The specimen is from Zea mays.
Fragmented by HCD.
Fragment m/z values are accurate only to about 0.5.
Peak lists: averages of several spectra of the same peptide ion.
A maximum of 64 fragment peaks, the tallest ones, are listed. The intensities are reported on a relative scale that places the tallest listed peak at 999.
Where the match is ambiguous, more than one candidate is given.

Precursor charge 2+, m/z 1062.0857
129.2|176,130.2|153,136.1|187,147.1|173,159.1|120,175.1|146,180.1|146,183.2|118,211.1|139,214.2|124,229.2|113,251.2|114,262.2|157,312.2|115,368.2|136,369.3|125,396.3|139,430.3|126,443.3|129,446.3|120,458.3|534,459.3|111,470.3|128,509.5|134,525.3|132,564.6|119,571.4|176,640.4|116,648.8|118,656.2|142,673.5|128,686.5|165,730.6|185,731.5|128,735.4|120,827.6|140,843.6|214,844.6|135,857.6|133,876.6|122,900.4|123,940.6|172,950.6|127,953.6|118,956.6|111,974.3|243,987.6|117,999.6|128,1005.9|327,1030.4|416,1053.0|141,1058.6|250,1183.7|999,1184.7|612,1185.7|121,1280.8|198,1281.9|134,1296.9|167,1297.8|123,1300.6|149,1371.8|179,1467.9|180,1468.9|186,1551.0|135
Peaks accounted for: 175.1 [y(1)]; 183.2 [a(2)]; 211.1 [b(2)]; 368.2 [a(5)]; 396.3 [b(5)]; 446.3 [y(4)]; 509.5 [b(6)]; 673.5 [y(6)]; 730.6 [y(7)]; 827.6 [b(9)]; 843.6 [y(8)]; 844.6 [y(8) iso1]; 940.6 [b(10)]; 999.6 [y(10)]; 1005.9 [y(21)^2]; 1053.0 [prec-H2O^2]; 1183.7 [y(12)]; 1184.7 [y(12) iso1]; 1280.8 [b(14)]; 1281.9 [b(14) iso1]; 1296.9 [y(13)]; 1297.8 [y(13) iso1]; 1467.9 [y(15)]; 1468.9 [y(15) iso1]
Assignment: LPGAGLM(+15.99)GNLPSGVLGNLSALR
ID confidence: 0.99
Also possible: none found
Mods: oxidation on M7
Chemical formula: C92H159N27O28S
Theoretical neutral mass: 2122.1569 Da
Matched intensity: 45%
Bonds covered: 13 of 21
Residues the ladder does not order: G3-G5, G8-N9, P11-S12, G13-V14, N17-L18, S19-L21